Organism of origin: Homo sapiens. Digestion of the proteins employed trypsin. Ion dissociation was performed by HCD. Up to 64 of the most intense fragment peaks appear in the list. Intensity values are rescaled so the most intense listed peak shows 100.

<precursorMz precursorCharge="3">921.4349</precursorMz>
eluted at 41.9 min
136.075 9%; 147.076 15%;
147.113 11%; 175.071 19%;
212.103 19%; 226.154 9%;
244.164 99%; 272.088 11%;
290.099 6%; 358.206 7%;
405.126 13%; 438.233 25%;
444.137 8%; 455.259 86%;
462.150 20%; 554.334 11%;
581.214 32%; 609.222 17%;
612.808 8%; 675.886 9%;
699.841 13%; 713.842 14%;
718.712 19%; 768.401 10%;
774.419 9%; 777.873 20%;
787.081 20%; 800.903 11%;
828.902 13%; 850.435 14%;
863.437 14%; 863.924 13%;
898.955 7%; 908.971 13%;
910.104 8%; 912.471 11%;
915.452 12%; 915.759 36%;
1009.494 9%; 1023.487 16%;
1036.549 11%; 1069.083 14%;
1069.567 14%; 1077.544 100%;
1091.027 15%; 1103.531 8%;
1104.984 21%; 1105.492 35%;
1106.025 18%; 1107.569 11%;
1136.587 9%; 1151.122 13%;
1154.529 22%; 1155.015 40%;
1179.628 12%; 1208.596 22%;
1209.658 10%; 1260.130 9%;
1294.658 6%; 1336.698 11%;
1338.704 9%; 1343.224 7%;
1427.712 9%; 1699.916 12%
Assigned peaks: {"y(1)": 147.113, "y(2)": 244.164, "y(3)": 358.206, "y(4)": 455.259, "y(5)": 554.334, "y(7)": 774.419, "y(11)": 1208.596, "y(18)^2+": 1077.544, "b(2)": 175.071, "b(3)": 290.099, "b(4)": 405.126, "b(5)": 462.150, "b(6)": 609.222, "b(10)": 1103.531, "b(12)^2+": 713.842, "b(13)^2+": 777.873, "b(19)^2+": 1104.984, "b(20)^2+": 1154.529, "y(2)-H2O": 226.154, "y(4)-NH3": 438.233, "b(3)-H2O": 272.088, "b(5)-H2O": 444.137, "a(2)": 147.076, "p-NH3^3+": 915.759, "int(PN)": 212.103, "Imm-Y": 136.075, "b(19)^2+ M+1": 1105.492}
Peptide candidates:
1) SSDDGFPQIRWHQTADFGYVPNPK: high
Modifications: none
Mass error: -2.0 ppm
Matched intensity: 58%
Backbone bonds with an ion: 14 of 23
Source protein: Sialate O-acetylesterase (SIAE, Q9HAT2)